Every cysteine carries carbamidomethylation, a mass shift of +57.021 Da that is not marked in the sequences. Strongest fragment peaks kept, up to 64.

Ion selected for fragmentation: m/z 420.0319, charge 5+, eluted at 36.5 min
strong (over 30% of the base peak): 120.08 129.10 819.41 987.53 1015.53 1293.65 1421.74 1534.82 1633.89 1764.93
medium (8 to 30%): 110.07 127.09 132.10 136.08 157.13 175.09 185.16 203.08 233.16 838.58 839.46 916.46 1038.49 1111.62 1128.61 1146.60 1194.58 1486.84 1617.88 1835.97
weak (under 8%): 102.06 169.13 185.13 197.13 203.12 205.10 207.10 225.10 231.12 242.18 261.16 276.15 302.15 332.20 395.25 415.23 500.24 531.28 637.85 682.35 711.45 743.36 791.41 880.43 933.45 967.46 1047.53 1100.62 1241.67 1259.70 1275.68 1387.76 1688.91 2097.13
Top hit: FLAMVIKVGVASHKDSHKE
Estimated probability: 99%
Modified residues: none; Elemental formula: C94H154N26O26S; Monoisotopic mass: 2095.1248 Da; Precursor mass error: -0.8 ppm; Intensity explained: 53%; Backbone bonds with an ion: 13 of 18; Protein: Protein S100-A8 (S100a8, P27005); Residues: 71-89; Protein's organism: Mus musculus; Order not shown by the fragments: F1-L2, G9-V10, K14-D15, S16-H17, K18-E19
Ions assigned:
102.06  immonium E
110.07  immonium H
120.08  immonium F
157.13  internal LA-CO
175.09  internal AM-CO
185.13  internal LA
203.08  internal AM
203.12  internal MV-CO
225.10  internal SH
231.12  internal MV
233.16  a2
242.18  internal IK
261.16  b2
276.15  y2
302.15  internal AMV
332.20  b3
415.23  internal LAMV
500.24  y4
743.36  y6
880.43  y7
967.46  y8
1038.49  y9
1194.58  y11
1293.65  y12
1421.74  y13
1534.82  y14
1633.89  y15
1764.93  y16
1835.97  y17

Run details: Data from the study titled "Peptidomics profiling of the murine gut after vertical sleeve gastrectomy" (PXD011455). Sample species: Mus musculus. Recorded for this sample: extract: 80% acetonitrile supernatant, HLB solid phase extraction, reduced and alkylated peptides. Was there a digestion step? No, the peptides were measured without protease treatment. MS instrument: Q Exactive.